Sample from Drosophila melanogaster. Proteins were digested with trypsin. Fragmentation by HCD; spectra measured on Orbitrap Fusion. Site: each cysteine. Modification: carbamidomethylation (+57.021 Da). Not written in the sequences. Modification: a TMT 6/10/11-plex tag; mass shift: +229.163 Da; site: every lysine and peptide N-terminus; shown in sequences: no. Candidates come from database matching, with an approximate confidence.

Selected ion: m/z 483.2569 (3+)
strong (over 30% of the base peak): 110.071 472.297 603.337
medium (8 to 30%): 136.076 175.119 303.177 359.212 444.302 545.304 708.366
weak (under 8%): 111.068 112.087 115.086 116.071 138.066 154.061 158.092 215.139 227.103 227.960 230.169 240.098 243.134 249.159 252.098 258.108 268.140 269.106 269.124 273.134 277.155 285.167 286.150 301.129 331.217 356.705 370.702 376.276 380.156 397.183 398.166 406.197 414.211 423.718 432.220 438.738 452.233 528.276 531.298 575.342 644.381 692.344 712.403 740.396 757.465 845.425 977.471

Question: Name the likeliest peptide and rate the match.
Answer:
1. ELMHYLEQR: confident

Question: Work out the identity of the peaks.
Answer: imm H at 110.071; imm R-17 at 112.087; imm Y at 136.076; y1-17 at 158.092; y1 at 175.119; internal LE-28 at 215.139; cleaved tag at 230.169; internal EQ-18 at 240.098; internal LE at 243.134; internal YL-28 at 249.159; internal EQ at 258.108; internal MH at 269.106; internal HY-28 at 273.134; internal YL at 277.155; y2-18 at 285.167; y2-17 at 286.150; internal HY at 301.129; y2 at 303.177; a1 at 331.217; b1 at 359.212; b4^2 at 370.702; internal YLE at 406.197; y3-18 at 414.211; y3 at 432.220; a2 at 444.302; b5^2 at 452.233; b2 at 472.297; y4-17 at 528.276; y4 at 545.304; a3 at 575.342; b3 at 603.337; y5 at 708.366; a4 at 712.403; b4 at 740.396; y6 at 845.425

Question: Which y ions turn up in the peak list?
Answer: y1, y2, y3, y4, y5 and y6.

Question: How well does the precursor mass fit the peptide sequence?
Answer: Theoretical m/z = 483.2570, thus error = -0.2 ppm.

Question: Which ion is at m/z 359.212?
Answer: The signal at m/z 359.212 corresponds to b1, namely the first residue (E), charge 1+.